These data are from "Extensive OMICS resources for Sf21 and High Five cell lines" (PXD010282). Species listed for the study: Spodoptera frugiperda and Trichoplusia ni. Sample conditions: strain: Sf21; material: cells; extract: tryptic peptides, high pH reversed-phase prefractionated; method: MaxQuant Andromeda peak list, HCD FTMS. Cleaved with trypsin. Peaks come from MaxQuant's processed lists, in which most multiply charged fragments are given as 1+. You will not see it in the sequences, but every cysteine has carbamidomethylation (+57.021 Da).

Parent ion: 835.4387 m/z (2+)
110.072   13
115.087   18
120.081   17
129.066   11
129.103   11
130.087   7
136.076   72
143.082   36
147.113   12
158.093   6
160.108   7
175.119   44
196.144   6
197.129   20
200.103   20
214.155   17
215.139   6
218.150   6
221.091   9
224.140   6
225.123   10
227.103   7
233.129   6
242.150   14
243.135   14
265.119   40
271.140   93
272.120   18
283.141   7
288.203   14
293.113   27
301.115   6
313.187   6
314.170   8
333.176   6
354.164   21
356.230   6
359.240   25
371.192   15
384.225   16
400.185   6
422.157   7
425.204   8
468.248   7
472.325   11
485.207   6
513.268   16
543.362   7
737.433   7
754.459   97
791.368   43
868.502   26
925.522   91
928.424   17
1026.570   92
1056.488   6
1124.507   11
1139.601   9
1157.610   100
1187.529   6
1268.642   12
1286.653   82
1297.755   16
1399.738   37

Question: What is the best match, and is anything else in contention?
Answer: AAQLEMTGNPNALALR (confidence 99%)

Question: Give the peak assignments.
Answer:
y(11) 1157.610
y(7) 754.459
b(3) 271.140
y(10) 1026.570
y(9) 925.522
y(12) 1286.653
y(1) 175.119
y(13) 1399.738
b(2) 143.082
y(8) 868.502
y(3) 359.240
internal-AQ 200.103
a(2) 115.087
internal-QL-28 214.155
b(4) 384.225
b(5) 513.268
internal-QLE 371.192
internal-QL 242.150
internal-LE 243.135
y(2) 288.203
y(12)-18 1268.642
y(4) 472.325
internal-LE-18 225.123
y(11)-18 1139.601
internal-PNA 283.141
y(5) 543.362
y(7)-17 737.433
internal-AQL 313.187
internal-LE-28 215.139
a(4) 356.230
y(1)-17 158.093

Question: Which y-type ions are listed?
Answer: y1, y2, y3, y4, y5, y7, y8, y9, y10, y11, y12 and y13.

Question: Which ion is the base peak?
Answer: m/z 1157.610 is y(11): the last 11 residues (MTGNPNALALR), charge 1+.

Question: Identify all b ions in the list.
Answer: b2, b3, b4 and b5.

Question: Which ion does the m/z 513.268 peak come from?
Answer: Ion: b(5). m/z: 513.268. Corresponds to the first 5 residues (AAQLE), charge 1+.